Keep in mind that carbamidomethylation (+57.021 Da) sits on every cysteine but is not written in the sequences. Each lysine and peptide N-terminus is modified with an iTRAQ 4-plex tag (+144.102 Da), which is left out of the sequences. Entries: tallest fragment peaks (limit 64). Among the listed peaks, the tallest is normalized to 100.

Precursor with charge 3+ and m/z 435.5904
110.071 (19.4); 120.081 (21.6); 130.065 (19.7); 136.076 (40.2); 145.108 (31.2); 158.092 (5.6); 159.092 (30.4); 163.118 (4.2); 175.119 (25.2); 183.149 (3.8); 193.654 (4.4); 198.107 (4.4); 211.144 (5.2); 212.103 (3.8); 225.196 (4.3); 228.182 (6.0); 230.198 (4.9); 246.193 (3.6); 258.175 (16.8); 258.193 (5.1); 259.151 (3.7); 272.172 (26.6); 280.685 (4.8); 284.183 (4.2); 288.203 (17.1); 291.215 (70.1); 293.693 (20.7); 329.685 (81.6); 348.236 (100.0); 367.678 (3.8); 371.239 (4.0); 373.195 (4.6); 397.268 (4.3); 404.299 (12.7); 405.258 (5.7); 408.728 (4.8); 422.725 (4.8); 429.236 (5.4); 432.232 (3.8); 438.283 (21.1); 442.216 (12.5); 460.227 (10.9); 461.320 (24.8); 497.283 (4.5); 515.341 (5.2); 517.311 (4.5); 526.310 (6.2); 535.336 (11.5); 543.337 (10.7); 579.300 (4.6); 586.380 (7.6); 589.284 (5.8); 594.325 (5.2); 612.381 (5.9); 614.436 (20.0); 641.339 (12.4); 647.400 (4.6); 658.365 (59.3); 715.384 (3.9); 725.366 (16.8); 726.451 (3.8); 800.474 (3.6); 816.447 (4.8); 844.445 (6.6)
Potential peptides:
- RLEDWLGK [very strong]
Molecular formula: C54[13C]6H97N15[15N]2O15 | Error: +0.1 ppm | Intensity explained: 53% | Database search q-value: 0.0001 | Species: Mus musculus
Assigned peaks: y1 = 291.215 | y2 = 348.236 | y3 = 461.320 | y4 = 647.400 | b3 = 543.337 | b3(2+) = 272.172 | b4 = 658.365 | b4(2+) = 329.685 | b5 = 844.445 | b5(2+) = 422.725 | b2-NH3 = 397.268 | b3-NH3 = 526.310 | b4-NH3 = 641.339 | a3 = 515.341 | a5 = 816.447 | W immonium = 159.092 | whole tag = 145.108

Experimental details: In terms of species, the sample is from Mus musculus. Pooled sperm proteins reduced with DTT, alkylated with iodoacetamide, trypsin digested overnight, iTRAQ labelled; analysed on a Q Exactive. Digestion: trypsin. Data were collected on Q Exactive.